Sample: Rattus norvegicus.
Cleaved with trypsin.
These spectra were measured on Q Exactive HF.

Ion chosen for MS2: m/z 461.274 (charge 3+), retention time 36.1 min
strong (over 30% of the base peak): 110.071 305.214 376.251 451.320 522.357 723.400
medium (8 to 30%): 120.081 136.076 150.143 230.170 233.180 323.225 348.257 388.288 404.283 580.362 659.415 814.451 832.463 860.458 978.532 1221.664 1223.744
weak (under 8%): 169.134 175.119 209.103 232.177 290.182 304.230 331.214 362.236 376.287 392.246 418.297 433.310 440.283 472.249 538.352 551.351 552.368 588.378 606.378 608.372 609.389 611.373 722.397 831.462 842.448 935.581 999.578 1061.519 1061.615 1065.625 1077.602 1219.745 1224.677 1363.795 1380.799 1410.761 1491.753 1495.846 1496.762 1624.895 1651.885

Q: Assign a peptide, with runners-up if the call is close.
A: (+304.21)-VFGN(+0.98)HAK(+304.21)
Certainty: secure

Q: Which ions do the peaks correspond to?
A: Imm-H 110.07 | Imm-F 120.08 | int. HA 209.10 | whole tag 305.21 | a1 376.29 | b1 404.28 | y1-18 433.31 | y1 451.32 | y2 522.36 | b2 551.35 | b3 608.37 | y3 659.42 | b4 723.40 | y5 831.46 | a5 832.46 | b5-18 842.45 | b5 860.46 | y6 978.53

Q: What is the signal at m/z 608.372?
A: The peak at m/z 608.372 comes from b3, that is, the first 3 residues (VFG), charge 1+.

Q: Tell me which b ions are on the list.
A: b1, b2, b3, b4 and b5.